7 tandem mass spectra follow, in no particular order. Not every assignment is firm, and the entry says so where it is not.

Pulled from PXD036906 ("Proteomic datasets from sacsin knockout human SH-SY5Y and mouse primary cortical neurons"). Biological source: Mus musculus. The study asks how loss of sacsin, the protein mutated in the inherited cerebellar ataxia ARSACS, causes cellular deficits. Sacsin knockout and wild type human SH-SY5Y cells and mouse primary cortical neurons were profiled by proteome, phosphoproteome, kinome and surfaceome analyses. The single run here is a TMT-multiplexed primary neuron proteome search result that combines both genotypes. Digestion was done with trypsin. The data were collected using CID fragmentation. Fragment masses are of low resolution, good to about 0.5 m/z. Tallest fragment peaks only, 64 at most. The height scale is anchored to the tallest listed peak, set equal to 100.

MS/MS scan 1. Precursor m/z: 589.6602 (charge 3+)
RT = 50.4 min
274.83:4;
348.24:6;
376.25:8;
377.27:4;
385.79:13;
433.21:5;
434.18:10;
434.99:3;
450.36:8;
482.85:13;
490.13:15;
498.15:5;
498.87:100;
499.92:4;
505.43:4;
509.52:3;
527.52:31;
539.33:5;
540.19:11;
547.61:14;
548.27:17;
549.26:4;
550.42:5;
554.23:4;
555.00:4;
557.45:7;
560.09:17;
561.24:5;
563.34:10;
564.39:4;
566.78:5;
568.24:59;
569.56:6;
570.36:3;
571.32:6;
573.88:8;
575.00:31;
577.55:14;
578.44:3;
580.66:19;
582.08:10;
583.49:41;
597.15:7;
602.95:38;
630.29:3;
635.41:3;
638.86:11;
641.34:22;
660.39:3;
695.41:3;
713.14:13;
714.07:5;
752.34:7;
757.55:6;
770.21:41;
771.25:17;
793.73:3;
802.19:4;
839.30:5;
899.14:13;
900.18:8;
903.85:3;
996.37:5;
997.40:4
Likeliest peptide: (+229.16)-EGPSLGPPPAASTLSR at M+1, 80%; else other, 20%
Fragment annotation:
274.83:4 ?;
348.24:6 ?;
376.25:8 ?;
377.27:4 ?;
385.79:13 b6++;
433.21:5 ?;
434.18:10 b7++;
434.99:3 ?;
450.36:8 ?;
482.85:13 b8++;
490.13:15 ?;
498.15:5 ?;
498.87:100 y10++;
499.92:4 ?;
505.43:4 ?;
509.52:3 ?;
527.52:31 y11++;
539.33:5 ?;
540.19:11 ?;
547.61:14 ?;
548.27:17 ?;
549.26:4 ?;
550.42:5 ?;
554.23:4 ?;
555.00:4 ?;
557.45:7 ?;
560.09:17 ?;
561.24:5 ?;
563.34:10 y5;
564.39:4 y5 M+1;
566.78:5 b10++;
568.24:59 ?;
569.56:6 ?;
570.36:3 ?;
571.32:6 ?;
573.88:8 ?;
575.00:31 ?;
577.55:14 ?;
578.44:3 ?;
580.66:19 ?;
582.08:10 b4-H2O;
583.49:41 ?;
597.15:7 ?;
602.95:38 ?;
630.29:3 ?;
635.41:3 ?;
638.86:11 ?;
641.34:22 ?;
660.39:3 ?;
695.41:3 ?;
713.14:13 b5;
714.07:5 b5 M+1;
752.34:7 ?;
757.55:6 ?;
770.21:41 b6;
771.25:17 b6 M+1;
793.73:3 ?;
802.19:4 y8;
839.30:5 ?;
899.14:13 y9;
900.18:8 y9 M+1;
903.85:3 ?;
996.37:5 y10;
997.40:4 ?

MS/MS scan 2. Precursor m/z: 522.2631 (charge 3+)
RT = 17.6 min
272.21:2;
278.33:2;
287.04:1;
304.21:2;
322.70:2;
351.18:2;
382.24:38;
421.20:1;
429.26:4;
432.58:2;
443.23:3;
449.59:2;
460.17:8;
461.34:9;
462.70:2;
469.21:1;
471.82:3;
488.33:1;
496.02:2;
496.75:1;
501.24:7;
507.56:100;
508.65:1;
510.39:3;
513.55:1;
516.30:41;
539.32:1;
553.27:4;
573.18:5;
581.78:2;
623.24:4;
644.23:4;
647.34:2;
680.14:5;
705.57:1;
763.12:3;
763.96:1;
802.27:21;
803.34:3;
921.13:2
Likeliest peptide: (+229.16)-MVLATC(+57.02)SSYFR(+0.98), 25%; else other, 75%
Fragment annotation:
272.21:2 ?;
278.33:2 ?;
287.04:1 ?;
304.21:2 ?;
322.70:2 ?;
351.18:2 ?;
382.24:38 ?;
421.20:1 ?;
429.26:4 ?;
432.58:2 ?;
443.23:3 ?;
449.59:2 ?;
460.17:8 b2;
461.34:9 y7++;
462.70:2 ?;
469.21:1 ?;
471.82:3 ?;
488.33:1 ?;
496.02:2 ?;
496.75:1 ?;
501.24:7 ?;
507.56:100 ?;
508.65:1 ?;
510.39:3 ?;
513.55:1 ?;
516.30:41 prec-H2O+++;
539.32:1 ?;
553.27:4 y9++;
573.18:5 ?;
581.78:2 ?;
623.24:4 ?;
644.23:4 b4;
647.34:2 ?;
680.14:5 ?;
705.57:1 ?;
763.12:3 ?;
763.96:1 ?;
802.27:21 y6-H2O;
803.34:3 y6-H2O M+1;
921.13:2 y7

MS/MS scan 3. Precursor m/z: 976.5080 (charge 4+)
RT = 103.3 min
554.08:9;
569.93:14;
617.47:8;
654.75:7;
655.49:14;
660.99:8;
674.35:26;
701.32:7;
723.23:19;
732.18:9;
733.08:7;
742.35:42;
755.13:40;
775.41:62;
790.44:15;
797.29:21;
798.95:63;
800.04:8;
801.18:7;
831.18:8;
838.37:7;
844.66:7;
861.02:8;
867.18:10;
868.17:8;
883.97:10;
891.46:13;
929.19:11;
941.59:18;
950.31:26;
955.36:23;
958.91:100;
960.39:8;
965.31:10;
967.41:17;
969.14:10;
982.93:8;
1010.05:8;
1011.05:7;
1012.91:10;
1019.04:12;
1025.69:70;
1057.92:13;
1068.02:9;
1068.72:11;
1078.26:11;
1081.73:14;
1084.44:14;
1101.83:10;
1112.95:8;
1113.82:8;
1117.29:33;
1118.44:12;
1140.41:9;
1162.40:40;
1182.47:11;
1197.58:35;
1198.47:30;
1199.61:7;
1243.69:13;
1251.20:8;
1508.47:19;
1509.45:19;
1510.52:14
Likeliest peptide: (+229.16)-VQIHSQSEPPFIQELGFGVAPGFQTFVATQEQR at M+1, 90%
Formula: C175[13C]4H270N45[15N]O52 | Cleavages seen: 7 of 32 | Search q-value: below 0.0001 | Protein's organism: Mus musculus | Residues the ladder does not order: V1-E8, P9-Q13, E14-F17, P21-V27, A28-R33
Fragment annotation:
554.08:9 ?;
569.93:14 b8++;
617.47:8 ?;
654.75:7 ?;
655.49:14 ?;
660.99:8 ?;
674.35:26 ?;
701.32:7 ?;
723.23:19 ?;
732.18:9 y6;
733.08:7 ?;
742.35:42 ?;
755.13:40 y13++;
775.41:62 ?;
790.44:15 y14++;
797.29:21 ?;
798.95:63 ?;
800.04:8 ?;
801.18:7 ?;
831.18:8 ?;
838.37:7 ?;
844.66:7 ?;
861.02:8 b13++;
867.18:10 ?;
868.17:8 ?;
883.97:10 ?;
891.46:13 ?;
929.19:11 ?;
941.59:18 ?;
950.31:26 ?;
955.36:23 ?;
958.91:100 ?;
960.39:8 ?;
965.31:10 ?;
967.41:17 ?;
969.14:10 ?;
982.93:8 ?;
1010.05:8 ?;
1011.05:7 ?;
1012.91:10 ?;
1019.04:12 ?;
1025.69:70 ?;
1057.92:13 ?;
1068.02:9 ?;
1068.72:11 ?;
1078.26:11 ?;
1081.73:14 ?;
1084.44:14 b17++;
1101.83:10 ?;
1112.95:8 b18++;
1113.82:8 ?;
1117.29:33 ?;
1118.44:12 ?;
1140.41:9 ?;
1162.40:40 b19++;
1182.47:11 ?;
1197.58:35 b20++;
1198.47:30 ?;
1199.61:7 ?;
1243.69:13 ?;
1251.20:8 ?;
1508.47:19 ?;
1509.45:19 ?;
1510.52:14 ?

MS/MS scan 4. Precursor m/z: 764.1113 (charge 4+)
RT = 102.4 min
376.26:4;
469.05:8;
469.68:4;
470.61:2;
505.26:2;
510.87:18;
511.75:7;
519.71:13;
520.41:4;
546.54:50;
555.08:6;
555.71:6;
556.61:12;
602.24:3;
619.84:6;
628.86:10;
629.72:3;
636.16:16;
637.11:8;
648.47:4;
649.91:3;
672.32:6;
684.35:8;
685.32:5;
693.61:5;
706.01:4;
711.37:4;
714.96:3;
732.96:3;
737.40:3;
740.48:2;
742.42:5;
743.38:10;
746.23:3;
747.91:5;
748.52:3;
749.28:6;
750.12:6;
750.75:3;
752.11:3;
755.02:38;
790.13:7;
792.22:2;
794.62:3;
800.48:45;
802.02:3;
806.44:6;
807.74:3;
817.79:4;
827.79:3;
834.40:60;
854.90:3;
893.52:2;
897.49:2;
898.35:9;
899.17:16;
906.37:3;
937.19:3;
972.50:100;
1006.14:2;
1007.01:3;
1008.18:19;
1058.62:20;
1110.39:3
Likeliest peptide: (+229.16)-MC(+57.02)DPGM(+15.99)TAFEPEALGNLVEGLDFHR at M+2, 55%; else (+229.16)-MC(+57.02)DP(+15.99)GMTAFEPEALGNLVEGLDFHR at M+2, 30%; else (+229.16)-M(+15.99)C(+57.02)DPGMTAFEPEALGNLVEGLDFHR at M+2, 5%
Protein's organism: Mus musculus
Fragment annotation under the best match:
376.26:4 ?;
469.05:8 ?;
469.68:4 ?;
470.61:2 ?;
505.26:2 ?;
510.87:18 ?;
511.75:7 ?;
519.71:13 b7++;
520.41:4 ?;
546.54:50 ?;
555.08:6 ?;
555.71:6 ?;
556.61:12 y15+++;
602.24:3 ?;
619.84:6 ?;
628.86:10 y11++ or b9++;
629.72:3 ?;
636.16:16 b3;
637.11:8 b3 M+1;
648.47:4 ?;
649.91:3 ?;
672.32:6 ?;
684.35:8 ?;
685.32:5 ?;
693.61:5 ?;
706.01:4 ?;
711.37:4 ?;
714.96:3 ?;
732.96:3 ?;
737.40:3 ?;
740.48:2 ?;
742.42:5 ?;
743.38:10 ?;
746.23:3 ?;
747.91:5 ?;
748.52:3 ?;
749.28:6 ?;
750.12:6 ?;
750.75:3 ?;
752.11:3 ?;
755.02:38 y20+++;
790.13:7 b5;
792.22:2 ?;
794.62:3 ?;
800.48:45 ?;
802.02:3 ?;
806.44:6 ?;
807.74:3 ?;
817.79:4 ?;
827.79:3 ?;
834.40:60 y15++;
854.90:3 ?;
893.52:2 ?;
897.49:2 ?;
898.35:9 y16++ or b14++;
899.17:16 ?;
906.37:3 ?;
937.19:3 b6;
972.50:100 y8;
1006.14:2 ?;
1007.01:3 ?;
1008.18:19 ?;
1058.62:20 ?;
1110.39:3 ?

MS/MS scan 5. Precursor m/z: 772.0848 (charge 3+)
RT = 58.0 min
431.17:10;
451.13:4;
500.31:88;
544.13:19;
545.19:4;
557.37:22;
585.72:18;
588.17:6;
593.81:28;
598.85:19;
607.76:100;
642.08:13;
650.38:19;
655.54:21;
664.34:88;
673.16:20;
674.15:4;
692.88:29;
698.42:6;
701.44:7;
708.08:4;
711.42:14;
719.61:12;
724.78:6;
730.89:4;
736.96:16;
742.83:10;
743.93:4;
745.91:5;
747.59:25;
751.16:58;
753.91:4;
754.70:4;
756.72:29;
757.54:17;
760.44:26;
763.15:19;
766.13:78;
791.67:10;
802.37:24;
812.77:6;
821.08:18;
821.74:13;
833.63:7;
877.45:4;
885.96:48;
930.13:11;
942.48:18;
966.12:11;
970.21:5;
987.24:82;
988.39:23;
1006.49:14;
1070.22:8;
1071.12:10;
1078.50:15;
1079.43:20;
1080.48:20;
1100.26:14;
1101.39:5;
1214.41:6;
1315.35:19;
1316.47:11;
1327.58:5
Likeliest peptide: (+229.16)-K(+229.16)LSD(-18.01)DNTIGQEEIQQR, 30%; else (+229.16)-K(+229.16)LS(-18.01)DDNTIGQEEIQQR, 30%; else (+229.16)-K(+229.16)LSDD(-18.01)NTIGQEEIQQR, 30%
Protein's organism: Mus musculus
Fragment annotation under the best match:
431.17:10 y3;
451.13:4 ?;
500.31:88 b5++;
544.13:19 y4;
545.19:4 y4 M+1;
557.37:22 b6++;
585.72:18 ?;
588.17:6 ?;
593.81:28 ?;
598.85:19 ?;
607.76:100 b7++;
642.08:13 ?;
650.38:19 ?;
655.54:21 ?;
664.34:88 b8++;
673.16:20 y5;
674.15:4 y5 M+1;
692.88:29 b9++;
698.42:6 ?;
701.44:7 ?;
708.08:4 ?;
711.42:14 ?;
719.61:12 ?;
724.78:6 ?;
730.89:4 ?;
736.96:16 ?;
742.83:10 ?;
743.93:4 ?;
745.91:5 ?;
747.59:25 ?;
751.16:58 ?;
753.91:4 ?;
754.70:4 ?;
756.72:29 b10++;
757.54:17 ?;
760.44:26 ?;
763.15:19 ?;
766.13:78 prec-H2O+++;
791.67:10 ?;
802.37:24 y6;
812.77:6 ?;
821.08:18 ?;
821.74:13 b11++;
833.63:7 ?;
877.45:4 ?;
885.96:48 b12++;
930.13:11 y7;
942.48:18 b13++;
966.12:11 ?;
970.21:5 y8-NH3;
987.24:82 y8;
988.39:23 y8 M+1;
1006.49:14 b14++;
1070.22:8 ?;
1071.12:10 ?;
1078.50:15 ?;
1079.43:20 ?;
1080.48:20 ?;
1100.26:14 y9;
1101.39:5 y9 M+1;
1214.41:6 b7;
1315.35:19 y11;
1316.47:11 y11 M+1;
1327.58:5 b8

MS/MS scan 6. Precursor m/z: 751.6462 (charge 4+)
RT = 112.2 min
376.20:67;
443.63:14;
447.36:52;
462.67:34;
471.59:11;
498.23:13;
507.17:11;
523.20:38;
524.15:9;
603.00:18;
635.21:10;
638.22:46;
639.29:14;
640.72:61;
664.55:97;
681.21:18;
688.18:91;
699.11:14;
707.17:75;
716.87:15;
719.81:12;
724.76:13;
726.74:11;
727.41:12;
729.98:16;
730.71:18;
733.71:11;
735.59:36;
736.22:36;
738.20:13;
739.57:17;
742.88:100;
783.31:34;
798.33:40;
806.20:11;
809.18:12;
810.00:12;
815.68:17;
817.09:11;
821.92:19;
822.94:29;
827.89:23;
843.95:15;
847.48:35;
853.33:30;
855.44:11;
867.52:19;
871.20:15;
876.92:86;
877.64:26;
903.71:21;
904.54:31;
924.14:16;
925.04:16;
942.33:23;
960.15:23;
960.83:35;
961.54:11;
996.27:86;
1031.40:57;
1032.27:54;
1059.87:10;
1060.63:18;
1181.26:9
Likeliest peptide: (+229.16)-STVLSLDWHPN(+0.98)NVLLAAGSC(+57.02)DFK(+229.16), 45%; else (+229.16)-STVLSLDWHPNN(+0.98)VLLAAGSC(+57.02)DFK(+229.16), 40%
Fragment annotation under the best match:
376.20:67 y1;
443.63:14 ?;
447.36:52 ?;
462.67:34 ?;
471.59:11 ?;
498.23:13 ?;
507.17:11 y7++;
523.20:38 y2;
524.15:9 y2 M+1;
603.00:18 ?;
635.21:10 ?;
638.22:46 y3;
639.29:14 y3 M+1;
640.72:61 ?;
664.55:97 ?;
681.21:18 ?;
688.18:91 ?;
699.11:14 ?;
707.17:75 ?;
716.87:15 ?;
719.81:12 ?;
724.76:13 ?;
726.74:11 ?;
727.41:12 ?;
729.98:16 ?;
730.71:18 ?;
733.71:11 ?;
735.59:36 ?;
736.22:36 ?;
738.20:13 ?;
739.57:17 ?;
742.88:100 ?;
783.31:34 ?;
798.33:40 y4;
806.20:11 ?;
809.18:12 ?;
810.00:12 ?;
815.68:17 ?;
817.09:11 ?;
821.92:19 ?;
822.94:29 ?;
827.89:23 ?;
843.95:15 ?;
847.48:35 b13++;
853.33:30 ?;
855.44:11 ?;
867.52:19 ?;
871.20:15 ?;
876.92:86 ?;
877.64:26 ?;
903.71:21 ?;
904.54:31 ?;
924.14:16 ?;
925.04:16 ?;
942.33:23 y6;
960.15:23 ?;
960.83:35 b15++;
961.54:11 ?;
996.27:86 b16++;
1031.40:57 b17++;
1032.27:54 ?;
1059.87:10 b18++;
1060.63:18 ?;
1181.26:9 ?

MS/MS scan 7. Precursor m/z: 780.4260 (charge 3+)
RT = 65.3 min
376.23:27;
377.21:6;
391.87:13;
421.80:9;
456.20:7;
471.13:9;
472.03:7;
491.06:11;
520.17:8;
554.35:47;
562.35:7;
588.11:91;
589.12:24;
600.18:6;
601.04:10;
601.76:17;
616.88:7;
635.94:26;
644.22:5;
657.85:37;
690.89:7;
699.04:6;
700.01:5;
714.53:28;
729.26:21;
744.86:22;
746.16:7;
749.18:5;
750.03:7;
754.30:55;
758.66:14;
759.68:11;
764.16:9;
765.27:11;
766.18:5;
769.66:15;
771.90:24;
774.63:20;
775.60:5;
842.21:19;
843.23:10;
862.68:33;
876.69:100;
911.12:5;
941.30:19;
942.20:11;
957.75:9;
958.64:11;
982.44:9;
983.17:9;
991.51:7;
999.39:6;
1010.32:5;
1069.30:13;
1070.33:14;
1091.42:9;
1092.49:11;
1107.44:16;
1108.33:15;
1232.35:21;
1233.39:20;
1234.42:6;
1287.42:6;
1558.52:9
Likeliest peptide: (+229.16)-ELQELVQYPVEH(+57.02)PDK(+229.16), 90%
Formula: C100[13C]8H169N23[15N]2O32 | Cleavages seen: 11 of 14 | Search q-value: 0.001 | Protein's organism: Mus musculus | Residues the ladder does not order: E1-Q3, E11-H12
Fragment annotation:
376.23:27 y1;
377.21:6 y1 M+1;
391.87:13 ?;
421.80:9 ?;
456.20:7 y5++;
471.13:9 ?;
472.03:7 ?;
491.06:11 y2;
520.17:8 ?;
554.35:47 y7++;
562.35:7 ?;
588.11:91 y3;
589.12:24 y3 M+1;
600.18:6 b3;
601.04:10 ?;
601.76:17 ?;
616.88:7 b8++;
635.94:26 y8++;
644.22:5 ?;
657.85:37 ?;
690.89:7 ?;
699.04:6 ?;
700.01:5 ?;
714.53:28 b10++;
729.26:21 b4;
744.86:22 ?;
746.16:7 ?;
749.18:5 y10++;
750.03:7 ?;
754.30:55 ?;
758.66:14 ?;
759.68:11 ?;
764.16:9 y4-H2O;
765.27:11 y4-NH3;
766.18:5 y4-NH3 M+1;
769.66:15 ?;
771.90:24 ?;
774.63:20 ?;
775.60:5 ?;
842.21:19 b5;
843.23:10 b5 M+1;
862.68:33 ?;
876.69:100 b12++;
911.12:5 y5;
941.30:19 b6;
942.20:11 b6 M+1;
957.75:9 ?;
958.64:11 ?;
982.44:9 b14++;
983.17:9 ?;
991.51:7 ?;
999.39:6 ?;
1010.32:5 y6;
1069.30:13 b7;
1070.33:14 ?;
1091.42:9 ?;
1092.49:11 ?;
1107.44:16 y7;
1108.33:15 ?;
1232.35:21 b8;
1233.39:20 b8 M+1;
1234.42:6 ?;
1287.42:6 ?;
1558.52:9 ?